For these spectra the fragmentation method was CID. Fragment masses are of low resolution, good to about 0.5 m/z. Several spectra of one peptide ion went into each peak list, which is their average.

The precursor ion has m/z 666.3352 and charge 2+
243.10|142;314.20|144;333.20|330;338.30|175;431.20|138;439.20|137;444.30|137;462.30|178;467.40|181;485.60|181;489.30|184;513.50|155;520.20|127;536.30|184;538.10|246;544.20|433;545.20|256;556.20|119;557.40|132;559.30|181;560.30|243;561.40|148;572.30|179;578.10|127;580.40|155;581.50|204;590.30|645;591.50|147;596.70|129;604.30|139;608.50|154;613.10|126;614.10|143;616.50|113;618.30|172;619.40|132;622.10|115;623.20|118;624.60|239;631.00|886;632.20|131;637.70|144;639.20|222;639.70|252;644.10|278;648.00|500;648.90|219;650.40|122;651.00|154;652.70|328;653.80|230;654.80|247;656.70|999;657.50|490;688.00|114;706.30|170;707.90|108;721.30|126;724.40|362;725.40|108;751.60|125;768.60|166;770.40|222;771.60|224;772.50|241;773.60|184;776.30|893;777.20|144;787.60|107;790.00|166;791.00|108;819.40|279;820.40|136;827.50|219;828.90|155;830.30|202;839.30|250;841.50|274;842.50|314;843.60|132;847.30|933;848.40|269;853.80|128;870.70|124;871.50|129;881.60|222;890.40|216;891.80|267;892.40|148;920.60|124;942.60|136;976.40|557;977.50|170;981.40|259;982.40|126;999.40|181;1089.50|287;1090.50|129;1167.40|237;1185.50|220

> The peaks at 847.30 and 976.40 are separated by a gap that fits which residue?
Gap 129.10: glutamate (E), residue mass 129.04.

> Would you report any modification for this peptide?
No, none.

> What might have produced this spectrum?
ELLEAWQEWK
Match confidence: firm
Not ruled out: -

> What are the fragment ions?
243.10: b2
333.20: y2
462.30: y3
556.20: b5
590.30: y4
724.40: b6-H2O
725.40: b6-H2O iso1
776.30: y5
777.20: y5 iso1
830.30: y6-NH3
847.30: y6
848.40: y6 iso1
976.40: y7
977.50: y7 iso1
981.40: b8-H2O
999.40: b8
1089.50: y8
1090.50: y8 iso1
1185.50: b9

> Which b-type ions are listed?
b2, b5, b8 and b9.